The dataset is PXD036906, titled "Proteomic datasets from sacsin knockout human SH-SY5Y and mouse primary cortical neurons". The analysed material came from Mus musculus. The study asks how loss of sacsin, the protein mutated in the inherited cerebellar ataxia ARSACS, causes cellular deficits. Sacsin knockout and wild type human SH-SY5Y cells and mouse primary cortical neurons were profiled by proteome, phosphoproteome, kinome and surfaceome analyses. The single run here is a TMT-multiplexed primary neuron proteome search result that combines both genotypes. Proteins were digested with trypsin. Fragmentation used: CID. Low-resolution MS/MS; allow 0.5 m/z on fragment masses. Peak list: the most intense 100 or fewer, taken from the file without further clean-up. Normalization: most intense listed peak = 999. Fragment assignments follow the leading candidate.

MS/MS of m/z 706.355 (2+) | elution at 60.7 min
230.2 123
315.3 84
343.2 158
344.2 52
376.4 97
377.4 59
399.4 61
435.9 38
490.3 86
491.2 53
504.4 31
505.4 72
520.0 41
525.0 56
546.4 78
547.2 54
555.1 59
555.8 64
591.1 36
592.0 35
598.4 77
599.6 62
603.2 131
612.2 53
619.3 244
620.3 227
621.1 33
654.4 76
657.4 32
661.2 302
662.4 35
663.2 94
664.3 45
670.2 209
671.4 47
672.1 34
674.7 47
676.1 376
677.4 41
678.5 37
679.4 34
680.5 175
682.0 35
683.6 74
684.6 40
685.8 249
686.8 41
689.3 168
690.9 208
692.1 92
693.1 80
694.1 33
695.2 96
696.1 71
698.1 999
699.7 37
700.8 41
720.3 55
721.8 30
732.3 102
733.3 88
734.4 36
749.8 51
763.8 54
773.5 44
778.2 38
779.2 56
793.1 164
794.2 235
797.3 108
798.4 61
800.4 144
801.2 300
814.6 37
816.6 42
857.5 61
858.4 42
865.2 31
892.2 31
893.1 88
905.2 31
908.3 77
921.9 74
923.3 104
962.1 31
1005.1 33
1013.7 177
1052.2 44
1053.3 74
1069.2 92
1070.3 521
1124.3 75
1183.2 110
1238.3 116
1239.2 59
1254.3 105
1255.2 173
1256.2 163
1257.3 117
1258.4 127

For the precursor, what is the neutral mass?
First m/z − 1.00728, then × 2: 1410.695 Da.

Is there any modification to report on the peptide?
Modified: yes (a TMT 6/10/11-plex tag on the N-terminus, carbamidomethylation on C5 and carbamidomethylation on C6).

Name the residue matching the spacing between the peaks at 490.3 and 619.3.
The spacing of 129.0 matches glutamate (E), whose residue mass is 129.0.

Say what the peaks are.
y6 793.1; y8 +FE 1069.2; b1 +(+229.16)-L 343.2; b2 +F 490.3; b3 +E 619.3; b4 +L 732.3; y5-NH3 663.2; a1 315.3; y5-NH3 13C 664.3

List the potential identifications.
* (+229.16)-LFELC(+57.02)C(+57.02)ANR (prob. 0.99)